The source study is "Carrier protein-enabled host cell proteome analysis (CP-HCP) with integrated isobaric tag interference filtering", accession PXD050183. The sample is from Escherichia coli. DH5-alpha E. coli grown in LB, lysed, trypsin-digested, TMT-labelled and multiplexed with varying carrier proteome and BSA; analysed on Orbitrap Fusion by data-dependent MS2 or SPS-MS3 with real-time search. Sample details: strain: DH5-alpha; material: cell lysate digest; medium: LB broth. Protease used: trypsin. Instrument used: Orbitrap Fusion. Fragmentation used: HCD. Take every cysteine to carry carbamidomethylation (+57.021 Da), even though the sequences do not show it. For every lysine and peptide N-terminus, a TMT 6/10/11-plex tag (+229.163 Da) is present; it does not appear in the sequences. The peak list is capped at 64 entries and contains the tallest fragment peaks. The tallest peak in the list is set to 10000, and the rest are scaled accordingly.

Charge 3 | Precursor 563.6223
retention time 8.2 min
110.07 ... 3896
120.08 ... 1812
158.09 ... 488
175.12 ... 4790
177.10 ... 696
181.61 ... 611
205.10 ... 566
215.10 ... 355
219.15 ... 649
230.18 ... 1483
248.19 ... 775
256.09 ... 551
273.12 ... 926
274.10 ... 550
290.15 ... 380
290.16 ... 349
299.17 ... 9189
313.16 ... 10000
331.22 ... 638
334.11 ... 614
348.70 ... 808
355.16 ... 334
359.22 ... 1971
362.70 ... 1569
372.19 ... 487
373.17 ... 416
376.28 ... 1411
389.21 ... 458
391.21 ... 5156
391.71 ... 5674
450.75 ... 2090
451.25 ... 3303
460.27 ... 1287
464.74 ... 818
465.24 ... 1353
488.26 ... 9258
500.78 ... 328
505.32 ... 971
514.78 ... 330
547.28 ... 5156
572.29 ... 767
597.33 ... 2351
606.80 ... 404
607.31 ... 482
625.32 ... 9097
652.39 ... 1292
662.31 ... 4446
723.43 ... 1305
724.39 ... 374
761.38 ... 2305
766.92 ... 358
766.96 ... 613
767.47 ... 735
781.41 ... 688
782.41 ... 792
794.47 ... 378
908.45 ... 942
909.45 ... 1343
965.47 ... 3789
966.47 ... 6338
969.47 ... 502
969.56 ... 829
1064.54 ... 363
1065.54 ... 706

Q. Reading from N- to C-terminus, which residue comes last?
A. Arginine, symbol R.

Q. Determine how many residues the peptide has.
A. It has 13 residues.

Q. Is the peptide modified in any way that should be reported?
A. No, nothing to report.

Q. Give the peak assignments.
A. H immonium = 110.07, F immonium = 120.08, y1-NH3+ = 158.09, y1+ = 175.12, int(GF-CO) = 177.10, int(GF) = 205.10, int(VD) = 215.10, int(DSA-H2O) = 256.09, y2-NH3+ = 273.12, int(DSA) = 274.10, y2+ = 290.15, b3++ = 313.16, a1+ = 331.22, b1+ = 359.22, b4++ = 362.70, y3-NH3+ = 372.19, int(VDSA) = 373.17, y3+ = 389.21, b5++ = 391.21, a2+ = 460.27, b6++ = 464.74, b2+ = 488.26, y5+ = 547.28, a3+ = 597.33, b3-H2O+ = 607.31, b3+ = 625.32, y6+ = 662.31, b4+ = 724.39, y7+ = 761.38, b5+ = 781.41, y8+ = 908.45, y9+ = 965.47, y10+ = 1064.54

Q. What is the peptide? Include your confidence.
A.
- EEHVGFVDSAVDR (high, 99%)

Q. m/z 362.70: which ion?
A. The peak at m/z 362.70 is the ion b4++, which here means the first 4 residues (EEHV), charge 2+.

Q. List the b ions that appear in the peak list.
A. b1, b2, b3, b4, b5 and b6.